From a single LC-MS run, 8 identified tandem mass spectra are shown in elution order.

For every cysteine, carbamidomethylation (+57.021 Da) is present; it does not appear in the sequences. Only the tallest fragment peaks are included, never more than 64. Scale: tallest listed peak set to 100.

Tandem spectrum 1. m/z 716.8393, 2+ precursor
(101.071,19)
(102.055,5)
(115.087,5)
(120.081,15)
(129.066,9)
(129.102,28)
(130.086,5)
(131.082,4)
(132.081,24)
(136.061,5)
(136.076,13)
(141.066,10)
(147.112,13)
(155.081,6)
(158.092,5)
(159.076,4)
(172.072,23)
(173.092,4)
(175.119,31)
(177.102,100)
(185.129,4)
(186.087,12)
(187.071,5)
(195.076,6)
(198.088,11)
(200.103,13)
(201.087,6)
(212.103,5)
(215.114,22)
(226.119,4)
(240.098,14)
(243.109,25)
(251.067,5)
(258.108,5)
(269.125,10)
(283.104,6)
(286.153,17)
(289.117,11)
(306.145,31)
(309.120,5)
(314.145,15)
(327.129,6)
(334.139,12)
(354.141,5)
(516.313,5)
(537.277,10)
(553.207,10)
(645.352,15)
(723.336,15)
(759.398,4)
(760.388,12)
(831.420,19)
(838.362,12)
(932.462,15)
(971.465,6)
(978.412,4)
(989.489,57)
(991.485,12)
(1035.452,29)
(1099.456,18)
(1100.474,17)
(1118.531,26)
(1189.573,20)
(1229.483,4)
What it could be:
  GGGAAEGTADEVLER at M+1 [99%]
Modified residues: none
Calculated mass: 1430.6638 Da
Backbone bonds with an ion: 10 of 14
Source protein: Uncharacterized protein (D9Q98_000954, A0A9D4U0D2)
Species: Chlorella vulgaris
Marked peaks: imm(E) at 102.055, y1-NH3 at 158.092, b3 at 172.072, y1 at 175.119, int. GGA at 186.087, int. GAA at 200.103, a4 at 215.114, int. AEG-H2O at 240.098, b4 at 243.109, int. AEG at 258.108, y2-H2O at 286.153, b5 at 314.145, y4 at 516.313, y5 at 645.352, y6 at 760.388, y7 at 831.420, y8 at 932.462, y9 at 989.489, y10 at 1118.531, y11 at 1189.573

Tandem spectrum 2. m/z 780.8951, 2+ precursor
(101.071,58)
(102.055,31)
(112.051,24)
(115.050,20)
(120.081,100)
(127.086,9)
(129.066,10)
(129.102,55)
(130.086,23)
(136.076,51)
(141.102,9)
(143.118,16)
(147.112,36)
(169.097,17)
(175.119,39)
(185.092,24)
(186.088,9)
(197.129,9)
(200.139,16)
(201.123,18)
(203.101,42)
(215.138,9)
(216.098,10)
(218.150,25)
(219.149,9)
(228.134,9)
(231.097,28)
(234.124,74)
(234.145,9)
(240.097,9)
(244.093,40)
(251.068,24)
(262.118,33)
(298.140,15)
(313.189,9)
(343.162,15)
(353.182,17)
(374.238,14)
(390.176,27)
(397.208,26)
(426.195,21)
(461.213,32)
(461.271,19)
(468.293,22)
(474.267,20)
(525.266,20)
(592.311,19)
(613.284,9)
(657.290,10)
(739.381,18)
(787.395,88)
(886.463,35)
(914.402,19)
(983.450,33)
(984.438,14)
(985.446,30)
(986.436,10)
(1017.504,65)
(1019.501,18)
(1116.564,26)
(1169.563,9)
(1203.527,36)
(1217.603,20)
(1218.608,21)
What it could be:
  GGEVTVMVPTDVAER at M+1 [99%]
Modified residues: none
Calculated mass: 1558.7661 Da
Backbone bonds with an ion: 9 of 14
Source protein: Uncharacterized protein (D9Q98_002023, A0A9D4TW23)
Species: Chlorella vulgaris
Marked peaks: imm(E) at 102.055, b2 at 115.050, y1 at 175.119, a3 at 216.098, b3 at 244.093, b4 at 343.162, b5-H2O at 426.195, y4 at 474.267, b6-H2O at 525.266, int. PTDVAE at 613.284, y7 at 787.395, y8 at 886.463, y9 at 1017.504, y10 at 1116.564

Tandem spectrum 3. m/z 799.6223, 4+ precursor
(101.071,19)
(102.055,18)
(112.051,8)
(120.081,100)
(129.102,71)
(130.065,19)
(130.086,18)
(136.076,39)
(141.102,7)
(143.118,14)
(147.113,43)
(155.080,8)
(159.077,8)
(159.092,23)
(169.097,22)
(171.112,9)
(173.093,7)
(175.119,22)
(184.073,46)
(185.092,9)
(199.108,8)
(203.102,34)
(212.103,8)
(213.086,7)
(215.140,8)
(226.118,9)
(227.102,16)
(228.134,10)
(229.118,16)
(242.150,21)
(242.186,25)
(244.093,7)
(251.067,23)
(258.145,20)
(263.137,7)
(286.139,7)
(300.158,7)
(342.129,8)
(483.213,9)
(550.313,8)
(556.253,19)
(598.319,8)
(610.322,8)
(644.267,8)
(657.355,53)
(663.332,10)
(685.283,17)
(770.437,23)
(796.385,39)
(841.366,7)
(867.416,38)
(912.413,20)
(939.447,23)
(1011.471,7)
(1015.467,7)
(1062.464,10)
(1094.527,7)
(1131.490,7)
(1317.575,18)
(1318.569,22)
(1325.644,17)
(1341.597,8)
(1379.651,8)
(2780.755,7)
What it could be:
  IPDGTCPSSFSPAPPTMEEVGAVAGEGSATFK at M+1 [90%]
Modified residues: only the fixed ones
Calculated mass: 3193.4584 Da
Backbone bonds with an ion: 8 of 31
Source protein: Blue (type 1) copper domain-containing protein (D9Q98_000205, A0A9D4TXT7)
Species: Chlorella vulgaris
Marked peaks: imm(E) at 102.055, imm(F) at 120.081, y1-H2O at 129.102, y1-NH3 at 130.086, y1 at 147.113, int. VGA at 228.134, int. AVA at 242.150, int. GEG at 244.093, int. EVG at 286.139, y6 at 610.322, b6 at 644.267, int. PPTMEE at 685.283, y8 at 796.385, y9 at 867.416, y19^2 at 939.447, b10 at 1062.464, y12 at 1094.527, b11-H2O at 1131.490, b13 at 1317.575, b13 M+1 at 1318.569

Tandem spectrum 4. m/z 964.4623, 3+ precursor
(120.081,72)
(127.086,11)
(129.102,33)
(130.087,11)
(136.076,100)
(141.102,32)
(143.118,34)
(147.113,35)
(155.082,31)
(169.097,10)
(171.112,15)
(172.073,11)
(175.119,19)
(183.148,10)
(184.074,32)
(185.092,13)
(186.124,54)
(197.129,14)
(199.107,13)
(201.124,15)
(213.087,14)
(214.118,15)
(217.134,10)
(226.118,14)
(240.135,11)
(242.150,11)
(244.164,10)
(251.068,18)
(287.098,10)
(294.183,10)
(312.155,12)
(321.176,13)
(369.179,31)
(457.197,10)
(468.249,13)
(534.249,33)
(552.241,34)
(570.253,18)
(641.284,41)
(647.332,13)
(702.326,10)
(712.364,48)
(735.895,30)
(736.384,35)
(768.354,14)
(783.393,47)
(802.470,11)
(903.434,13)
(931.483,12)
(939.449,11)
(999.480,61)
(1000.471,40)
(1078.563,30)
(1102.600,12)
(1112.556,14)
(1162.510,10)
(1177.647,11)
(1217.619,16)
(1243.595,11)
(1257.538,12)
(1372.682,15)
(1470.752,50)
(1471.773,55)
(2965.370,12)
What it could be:
  GLNGDPDVVECTYVASTITDAPFFSSK at M+1 [90%]
Modified residues: only the fixed ones
Calculated mass: 2889.3379 Da
Backbone bonds with an ion: 12 of 26
Source protein: Malate dehydrogenase (D9Q98_004174, A0A9D4TRC9)
Species: Chlorella vulgaris
Marked peaks: imm(F) at 120.081, y1-H2O at 129.102, y1-NH3 at 130.087, imm(Y) at 136.076, a2 at 143.118, y1 at 147.113, b2 at 171.112, int. NGD at 287.098, int. PDV at 312.155, y3 at 321.176, b5 at 457.197, y4 at 468.249, y6 at 712.364, b8 at 768.354, y7 at 783.393, y17-NH3^2 at 939.449, y9 at 999.480, y10 at 1112.556, b12 at 1257.538, y14 at 1470.752

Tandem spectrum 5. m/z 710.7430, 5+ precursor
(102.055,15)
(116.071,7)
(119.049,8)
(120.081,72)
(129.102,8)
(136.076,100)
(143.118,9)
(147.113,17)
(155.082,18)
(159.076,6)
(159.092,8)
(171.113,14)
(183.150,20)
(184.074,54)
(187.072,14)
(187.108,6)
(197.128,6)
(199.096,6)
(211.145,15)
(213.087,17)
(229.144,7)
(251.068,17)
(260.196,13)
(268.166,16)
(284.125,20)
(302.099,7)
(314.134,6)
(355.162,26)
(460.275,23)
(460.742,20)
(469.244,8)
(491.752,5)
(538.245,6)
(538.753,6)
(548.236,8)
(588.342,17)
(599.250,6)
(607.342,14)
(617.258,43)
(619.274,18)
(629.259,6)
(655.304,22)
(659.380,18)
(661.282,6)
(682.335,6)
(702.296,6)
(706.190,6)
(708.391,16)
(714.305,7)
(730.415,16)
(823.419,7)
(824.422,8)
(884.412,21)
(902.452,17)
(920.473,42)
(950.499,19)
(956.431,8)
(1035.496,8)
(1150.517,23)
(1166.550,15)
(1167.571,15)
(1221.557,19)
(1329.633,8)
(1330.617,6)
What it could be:
  VSGGPAGEVSDPLYPGEAFDPLGLADDPDTFAELK at M+3 [90%]
Modified residues: none
Calculated mass: 3545.6726 Da
Backbone bonds with an ion: 15 of 34
Source protein: Chlorophyll a-b binding protein, chloroplastic (D9Q98_001760, A0A9D4TV63)
Species: Chlorella vulgaris
Marked peaks: imm(E) at 102.055, imm(F) at 120.081, y1-H2O at 129.102, imm(Y) at 136.076, int. LG-CO at 143.118, y1 at 147.113, int. GP at 155.082, int. GE-CO at 159.076, int. LG at 171.113, int. PL-CO at 183.150, int. GE at 187.072, b2 at 187.108, int. PL at 211.145, int. DP at 213.087, y2 at 260.196, int. PLG at 268.166, int. PGE at 284.125, int. ADD at 302.099, int. PDT at 314.134, int. PAGE at 355.162, y4 at 460.275, y8^2 at 460.742, b6 at 469.244, y5 at 607.342, int. PGEAFD at 617.258, b8 at 655.304, int. PDTFAE at 661.282, y6 at 708.391, y7 at 823.419, y7 M+1 at 824.422, y8-H2O at 902.452, y8 at 920.473, b11 at 956.431, y9 at 1035.496, y10 at 1150.517, y11 at 1221.557, b14 at 1329.633

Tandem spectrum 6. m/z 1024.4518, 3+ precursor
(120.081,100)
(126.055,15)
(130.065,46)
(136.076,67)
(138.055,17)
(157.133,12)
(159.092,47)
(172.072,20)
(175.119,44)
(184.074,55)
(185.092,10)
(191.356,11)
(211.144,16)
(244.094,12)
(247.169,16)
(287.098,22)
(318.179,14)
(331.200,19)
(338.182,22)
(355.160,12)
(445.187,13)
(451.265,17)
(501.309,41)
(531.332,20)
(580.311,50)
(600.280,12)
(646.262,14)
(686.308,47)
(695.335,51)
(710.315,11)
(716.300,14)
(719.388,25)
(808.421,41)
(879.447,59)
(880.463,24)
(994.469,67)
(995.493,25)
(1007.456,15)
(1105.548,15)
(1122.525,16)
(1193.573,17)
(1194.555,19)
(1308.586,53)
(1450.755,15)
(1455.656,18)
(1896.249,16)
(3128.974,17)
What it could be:
  GNDWFLLAN(deam)DFASYM(ox)DAQDAIDELYR at M+1 [85%]
  GNDWFLLANDFASYM(ox)DAQDAIDELYR at M+2 [5%]
Modified residues: deamidation on N9 and oxidation on M15
Calculated mass: 3069.3338 Da
Backbone bonds with an ion: 14 of 25
Source protein: Alpha-1,4 glucan phosphorylase (D9Q98_003955, A0A9D4YXN2)
Species: Chlorella vulgaris
Marked peaks for the leading candidate: imm(F) at 120.081, imm(Y) at 136.076, imm(W) at 159.092, b2 at 172.072, y1 at 175.119, int. QD at 244.094, b3 at 287.098, y2 at 338.182, y3 at 451.265, y4 at 580.311, y5 at 695.335, b6-NH3 at 716.300, y6 at 808.421, y7 at 879.447, y8 at 994.469, y9 at 1122.525, y10 at 1193.573, y11 at 1308.586, y12 at 1455.656

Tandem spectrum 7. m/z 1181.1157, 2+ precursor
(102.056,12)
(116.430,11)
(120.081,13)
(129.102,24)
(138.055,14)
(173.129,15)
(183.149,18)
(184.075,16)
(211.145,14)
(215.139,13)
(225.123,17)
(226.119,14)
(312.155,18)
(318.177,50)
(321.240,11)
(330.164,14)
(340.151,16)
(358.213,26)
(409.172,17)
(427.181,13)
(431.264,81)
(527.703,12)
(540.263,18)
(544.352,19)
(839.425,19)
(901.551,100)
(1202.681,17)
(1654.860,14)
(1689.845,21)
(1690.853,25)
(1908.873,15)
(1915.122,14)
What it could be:
  ELDSLLSDDGLSDVPFLILGNK at M+1 [90%]
Modified residues: none
Calculated mass: 2359.2159 Da
Backbone bonds with an ion: 6 of 21
Source protein: Uncharacterized protein (D9Q98_006072, A0A9D4TX72)
Species: Chlorella vulgaris
Marked peaks: a1 at 102.056, imm(F) at 120.081, y1-H2O at 129.102, a2 at 215.139, b2-H2O at 225.123, int. DVP at 312.155, y3 at 318.177, a3 at 330.164, b3-H2O at 340.151, int. PFL at 358.213, b4-H2O at 427.181, y4 at 431.264, b5-H2O at 540.263, y5 at 544.352, y8 at 901.551, y11 at 1202.681, y16 at 1689.845, y16 M+1 at 1690.853

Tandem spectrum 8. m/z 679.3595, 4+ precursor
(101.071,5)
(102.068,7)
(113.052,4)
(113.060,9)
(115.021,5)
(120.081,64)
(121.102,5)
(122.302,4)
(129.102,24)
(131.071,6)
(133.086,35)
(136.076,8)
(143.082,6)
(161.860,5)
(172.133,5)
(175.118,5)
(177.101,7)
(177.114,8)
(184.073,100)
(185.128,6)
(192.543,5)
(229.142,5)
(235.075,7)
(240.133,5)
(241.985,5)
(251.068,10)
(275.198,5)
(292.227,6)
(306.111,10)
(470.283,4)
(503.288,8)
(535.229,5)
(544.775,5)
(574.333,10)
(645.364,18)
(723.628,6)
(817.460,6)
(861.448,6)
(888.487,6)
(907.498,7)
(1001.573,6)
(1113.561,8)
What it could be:
  SM(ox)AILNSFIADQFEKIATAAAQLSR at M+2 [90%]
Modified residues: oxidation on M2
Calculated mass: 2711.3953 Da
Backbone bonds with an ion: 9 of 24
Marked peaks: imm(Q) at 101.071, imm(F) at 120.081, y1 at 175.118, b2 at 235.075, b3 at 306.111, y4 at 503.288, y5 at 574.333, y6 at 645.364, y8 at 817.460, y9 at 888.487, y10 at 1001.573

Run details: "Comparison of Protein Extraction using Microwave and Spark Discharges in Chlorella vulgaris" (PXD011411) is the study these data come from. Biological source: Chlorella vulgaris. The study compares protein extraction from the green alga Chlorella vulgaris by classical microwave treatment and by a self-developed spark discharge (plasma), and looks at protein modifications to judge which method is gentler. Proteins were recovered from the supernatant and the pellet, processed either directly after treatment or after 2 h incubation on ice. Digestion of the proteins employed trypsin. Acquired on Q Exactive with HCD.